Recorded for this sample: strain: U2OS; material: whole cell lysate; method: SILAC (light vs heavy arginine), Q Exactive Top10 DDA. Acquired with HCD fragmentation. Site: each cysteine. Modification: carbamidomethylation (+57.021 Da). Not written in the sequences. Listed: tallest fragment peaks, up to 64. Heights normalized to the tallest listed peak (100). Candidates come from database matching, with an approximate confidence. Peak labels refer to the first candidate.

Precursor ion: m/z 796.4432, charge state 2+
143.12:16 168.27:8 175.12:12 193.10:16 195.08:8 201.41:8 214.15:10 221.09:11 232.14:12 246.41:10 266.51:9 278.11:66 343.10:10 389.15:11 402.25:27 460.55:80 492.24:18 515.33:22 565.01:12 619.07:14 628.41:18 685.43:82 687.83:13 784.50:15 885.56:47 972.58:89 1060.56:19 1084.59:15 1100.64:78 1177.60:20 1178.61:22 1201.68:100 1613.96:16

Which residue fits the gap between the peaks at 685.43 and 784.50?
The separation is 99.07, consistent with valine (V) at residue mass 99.07.

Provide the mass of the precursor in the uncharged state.
Using (m/z − 1.00728) × 2, the mass is 1590.872 Da.

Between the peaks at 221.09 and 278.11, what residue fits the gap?
The spacing of 57.02 matches glycine (G), whose residue mass is 57.02.

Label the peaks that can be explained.
175.12 is y1, 232.14 is y2, 402.25 is y4, 515.33 is y5, 628.41 is y6, 685.43 is y7, 784.50 is y8, 885.56 is y9, 972.58 is y10, 1100.64 is y11, 1201.68 is y12, 221.09 is b2, 278.11 is b3, 492.24 is b5, 193.10 is a2

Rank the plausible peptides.
GYGLTQSTVGIIGLGR
ID confidence: very strong
Runners-up: -

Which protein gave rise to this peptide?
Glyoxylate reductase/hydroxypyruvate reductase (GRHPR, Q9UBQ7), residues 148 to 163.

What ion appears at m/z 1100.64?
The ion y11 accounts for m/z 1100.64: the last 11 residues (QSTVGIIGLGR), charge 1+.

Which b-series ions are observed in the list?
b2, b3 and b5.

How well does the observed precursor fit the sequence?
Compared with the calculated m/z (796.4438), the error amounts to -0.7 ppm.